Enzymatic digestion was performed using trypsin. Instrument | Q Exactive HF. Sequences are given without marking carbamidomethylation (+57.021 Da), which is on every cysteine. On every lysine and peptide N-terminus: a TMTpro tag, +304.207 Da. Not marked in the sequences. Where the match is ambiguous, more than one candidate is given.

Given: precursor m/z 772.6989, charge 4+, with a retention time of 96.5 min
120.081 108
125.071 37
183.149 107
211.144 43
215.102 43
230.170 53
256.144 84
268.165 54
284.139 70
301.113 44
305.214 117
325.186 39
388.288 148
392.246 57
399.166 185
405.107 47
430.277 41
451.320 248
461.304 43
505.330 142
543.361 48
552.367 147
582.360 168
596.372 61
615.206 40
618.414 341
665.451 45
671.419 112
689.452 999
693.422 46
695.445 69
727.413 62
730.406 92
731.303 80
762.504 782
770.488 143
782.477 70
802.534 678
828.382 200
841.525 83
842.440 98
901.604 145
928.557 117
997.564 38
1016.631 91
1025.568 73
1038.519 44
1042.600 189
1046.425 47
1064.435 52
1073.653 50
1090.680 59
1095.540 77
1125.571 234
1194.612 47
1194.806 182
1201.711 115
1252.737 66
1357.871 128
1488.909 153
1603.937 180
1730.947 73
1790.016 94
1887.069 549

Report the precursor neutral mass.
It is 3086.766 Da, since (m/z − 1.00728) × 4 gives that value.

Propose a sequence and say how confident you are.
SILALVDGQPWDMYKPLTK
Estimated confidence: 99%

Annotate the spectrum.
183.15 -> PL-CO internal, 211.14 -> PL internal, 215.10 -> VD internal, 256.14 -> PW-CO internal, 284.14 -> PW internal, 301.11 -> DGQ internal, 305.21 -> tag ion, 392.25 -> b1, 399.17 -> PWD internal, 451.32 -> y1, 505.33 -> b2, 552.37 -> y2, 596.37 -> YK internal, 618.41 -> b3, 665.45 -> y3, 689.45 -> b4, 693.42 -> YKP internal, 727.41 -> MYK internal, 762.50 -> y4, 802.53 -> b5, 842.44 -> DMYK internal, 901.60 -> b6, 1016.63 -> b7, 1073.65 -> b8, 1125.57 -> PWDMYK internal, 1194.81 -> y5, 1201.71 -> b9, 1357.87 -> y6, 1488.91 -> y7, 1603.94 -> y8, 1790.02 -> y9, 1887.07 -> y10